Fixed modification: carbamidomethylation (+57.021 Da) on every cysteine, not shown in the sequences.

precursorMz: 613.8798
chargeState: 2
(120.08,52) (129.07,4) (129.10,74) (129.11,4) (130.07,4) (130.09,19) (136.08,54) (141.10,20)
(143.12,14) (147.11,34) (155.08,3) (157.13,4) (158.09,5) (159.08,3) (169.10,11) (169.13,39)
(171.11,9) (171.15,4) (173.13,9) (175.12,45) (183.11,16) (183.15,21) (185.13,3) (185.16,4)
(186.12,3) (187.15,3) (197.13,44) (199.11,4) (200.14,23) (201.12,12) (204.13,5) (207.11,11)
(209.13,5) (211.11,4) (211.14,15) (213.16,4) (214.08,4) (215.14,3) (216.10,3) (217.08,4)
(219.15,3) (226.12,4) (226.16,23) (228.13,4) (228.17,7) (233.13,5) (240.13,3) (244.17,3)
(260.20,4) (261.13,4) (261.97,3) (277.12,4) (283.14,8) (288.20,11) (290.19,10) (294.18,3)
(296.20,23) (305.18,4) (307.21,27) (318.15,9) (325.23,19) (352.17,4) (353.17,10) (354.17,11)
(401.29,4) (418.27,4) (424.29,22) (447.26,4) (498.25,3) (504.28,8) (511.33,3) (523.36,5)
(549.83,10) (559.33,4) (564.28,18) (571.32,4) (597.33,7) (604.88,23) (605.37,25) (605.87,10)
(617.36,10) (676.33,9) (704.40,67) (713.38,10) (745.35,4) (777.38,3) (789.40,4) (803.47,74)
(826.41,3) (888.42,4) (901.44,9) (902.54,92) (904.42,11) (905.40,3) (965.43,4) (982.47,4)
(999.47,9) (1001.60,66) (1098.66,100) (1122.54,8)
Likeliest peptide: KPVVVSILSER
Assignment confidence: high
Could also be: none
Formula: C55H99N15O16
Calculated monoisotopic mass: 1225.7394 Da
Precursor mass error: +4.6 ppm
Explained peaks:
- imm. R, 129.11
- y1-NH3, 158.09
- PV-CO internal, 169.13
- SI-CO internal, 173.13
- y1, 175.12
- SI-H2O internal, 183.11
- PV internal, 197.13
- SI internal, 201.12
- b2-NH3, 209.13
- SE internal, 217.08
- b2, 226.16
- PVV internal, 296.20
- b3-H2O, 307.21
- b3, 325.23
- b4, 424.29
- y4, 504.28
- b5, 523.36
- y10 2+, 549.83
- parent-H2O 2+, 604.88
- parent-H2O 2+ isotope, 605.37
- y5, 617.36
- y6, 704.40
- y7, 803.47
- y8, 902.54
- y9, 1001.60
- y10, 1098.66

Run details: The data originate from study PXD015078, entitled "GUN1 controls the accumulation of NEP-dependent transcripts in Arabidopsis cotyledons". Taxonomy: Arabidopsis thaliana. Conditions of this sample: strain: Col-0; genotype: wild type; material: seedlings (cotyledons); treatment: none (no lincomycin); time: 6 days after sowing; extract: soluble protein fraction. The proteins underwent trypsin digestion. Data acquired on Q Exactive.